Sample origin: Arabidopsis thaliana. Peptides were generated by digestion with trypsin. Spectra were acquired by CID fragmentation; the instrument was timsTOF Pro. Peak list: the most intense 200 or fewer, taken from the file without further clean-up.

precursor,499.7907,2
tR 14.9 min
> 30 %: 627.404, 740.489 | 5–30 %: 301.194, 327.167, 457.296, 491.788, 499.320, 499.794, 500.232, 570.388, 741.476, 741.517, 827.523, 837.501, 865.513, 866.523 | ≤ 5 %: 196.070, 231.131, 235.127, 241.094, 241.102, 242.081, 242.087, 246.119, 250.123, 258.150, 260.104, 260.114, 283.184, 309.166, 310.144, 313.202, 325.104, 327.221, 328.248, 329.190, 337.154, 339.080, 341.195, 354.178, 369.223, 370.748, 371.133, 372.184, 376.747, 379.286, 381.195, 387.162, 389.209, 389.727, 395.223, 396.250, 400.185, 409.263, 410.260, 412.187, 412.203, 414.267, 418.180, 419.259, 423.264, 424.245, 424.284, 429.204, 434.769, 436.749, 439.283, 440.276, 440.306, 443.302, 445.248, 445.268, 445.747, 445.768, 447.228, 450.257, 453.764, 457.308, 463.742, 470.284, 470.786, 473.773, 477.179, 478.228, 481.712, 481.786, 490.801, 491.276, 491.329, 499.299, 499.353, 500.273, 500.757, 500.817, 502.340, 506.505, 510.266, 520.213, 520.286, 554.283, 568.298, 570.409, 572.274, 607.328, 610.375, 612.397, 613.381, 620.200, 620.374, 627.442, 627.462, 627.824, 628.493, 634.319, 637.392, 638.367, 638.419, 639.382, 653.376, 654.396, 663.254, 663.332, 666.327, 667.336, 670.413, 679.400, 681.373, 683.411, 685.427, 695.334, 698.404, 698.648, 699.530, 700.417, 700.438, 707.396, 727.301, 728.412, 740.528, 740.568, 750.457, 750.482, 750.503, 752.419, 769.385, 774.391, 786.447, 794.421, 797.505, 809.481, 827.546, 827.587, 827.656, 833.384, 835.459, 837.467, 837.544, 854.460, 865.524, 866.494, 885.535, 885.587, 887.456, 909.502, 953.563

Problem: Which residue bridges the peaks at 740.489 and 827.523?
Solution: A gap of 87.034 fits serine (S), residue mass 87.032.

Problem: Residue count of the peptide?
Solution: Residue count: 9.

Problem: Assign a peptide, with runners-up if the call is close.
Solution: [Carbamidomethyl]-NSIGIRPGK
How sure: probable, 85%

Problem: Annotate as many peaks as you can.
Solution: 627.404: y6 | 740.489: y7 | 827.523: y8 | 301.194: y3 | 457.296: y4 | 698.404: b6 | 242.081: b2-NH3 | 610.375: y6-NH3 | 327.221: int. GIR | 241.094: b2-H2O | 341.195: b6-NH3 2+ | 258.150: int. SIG | 370.748: y7 2+ | 440.306: int. IGIR | 835.459: b8-NH3 | 414.267: y8 2+ | 439.283: y4-H2O | 670.413: a6 | 412.187: b4-NH3 | 681.373: b6-NH3

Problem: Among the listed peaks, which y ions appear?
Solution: y3, y4, y6, y7 and y8.

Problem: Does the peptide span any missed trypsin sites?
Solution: It has none.

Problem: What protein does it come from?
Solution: Large ribosomal subunit protein uL4y (RPL4D, P49691), residues 191 to 199 (shared; other genes: 7).